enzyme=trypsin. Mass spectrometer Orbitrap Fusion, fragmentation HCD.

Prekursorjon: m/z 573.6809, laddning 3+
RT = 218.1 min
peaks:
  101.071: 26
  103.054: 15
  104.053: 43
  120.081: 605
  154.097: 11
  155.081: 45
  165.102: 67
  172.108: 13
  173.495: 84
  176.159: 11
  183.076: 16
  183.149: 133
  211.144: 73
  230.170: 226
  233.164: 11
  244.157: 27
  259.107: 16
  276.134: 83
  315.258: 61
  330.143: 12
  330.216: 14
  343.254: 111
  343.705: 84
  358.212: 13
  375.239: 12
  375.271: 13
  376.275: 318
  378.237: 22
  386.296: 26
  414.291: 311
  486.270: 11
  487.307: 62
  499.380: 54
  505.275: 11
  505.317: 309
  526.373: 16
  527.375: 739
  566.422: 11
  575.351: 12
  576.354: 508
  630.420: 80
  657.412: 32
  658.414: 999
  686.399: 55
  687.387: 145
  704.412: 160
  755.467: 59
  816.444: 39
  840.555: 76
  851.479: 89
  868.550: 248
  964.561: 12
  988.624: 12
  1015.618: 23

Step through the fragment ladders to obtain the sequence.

The 3+ precursor ion, m/z 573.6809, has neutral mass 1718.021 Da.

Reading the y ions from the C-terminus, with water plus a proton (19.018) as the start:
y1 376.275: +357.257 = K(+229.16)
y2 505.317: +129.042 = E
y3 576.354: +71.037 = A
y4 704.412: +128.058 = Q
y5 851.479: +147.067 = F
y6 964.561: +113.082 = L/I
From the last y ion to the intact peptide (MH+): 754.47 = an unread stretch

b series, reading in from the N-terminus, initial value a proton (1.007):
b1 343.254: +342.247 = L/I with the terminal +229.16
b2 414.291: +71.037 = A
b3 527.375: +113.084 = L/I
b4 658.414: +131.039 = M
b5 755.467: +97.053 = P
b6 868.550: +113.083 = L/I
b7 1015.618: +147.068 = F

The spectrum is assigned to (tmt)-IALMPLFQAEK(tmt), calculated mass 1718.021 Da. Telling L from I takes more than these masses.

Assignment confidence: 99%
Annotation:
- 101.071: imm. Q
- 104.053: imm. M
- 120.081: imm. F
- 183.149: int PL-CO
- 211.144: int PL
- 230.170: tag ion
- 244.157: y2-H2O²⁺
- 276.134: int FQ
- 315.258: a1
- 343.254: b1
- 343.705: y4-H2O²⁺
- 358.212: int PLF
- 376.275: y1
- 386.296: a2
- 414.291: b2
- 486.270: int PLFQ
- 487.307: y2-H2O
- 499.380: a3
- 505.317: y2
- 527.375: b3
- 576.354: y3
- 630.420: a4
- 658.414: b4
- 686.399: y4-H2O
- 687.387: y4-NH3
- 704.412: y4
- 755.467: b5
- 840.555: a6
- 851.479: y5
- 868.550: b6
- 964.561: y6
- 1015.618: b7